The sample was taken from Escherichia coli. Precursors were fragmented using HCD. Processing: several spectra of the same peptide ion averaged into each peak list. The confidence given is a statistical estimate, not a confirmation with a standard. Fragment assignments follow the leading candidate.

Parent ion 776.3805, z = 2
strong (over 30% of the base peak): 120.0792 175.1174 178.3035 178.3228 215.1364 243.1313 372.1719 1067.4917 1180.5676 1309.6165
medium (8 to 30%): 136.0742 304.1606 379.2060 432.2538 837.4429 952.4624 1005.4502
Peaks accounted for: 175.1174 is y1, 304.1606 is y2, 432.2538 is y3, 837.4429 is y6, 952.4624 is y7, 1067.4917 is y8, 1180.5676 is y9, 1309.6165 is y10, 243.1313 is b2, 372.1719 is b3, 215.1364 is a2, 136.0742 is immonium Y
Putative IDs:
- LEELDDEYLKER - 99%
Modifications: none; Monoisotopic mass: 1550.7464 Da; Share of listed intensity explained: 68%; Protein match: Phosphoenolpyruvate-protein phosphotransferase (ptsI, P08839); Residues the ladder does not order: L1-E2, E7-L9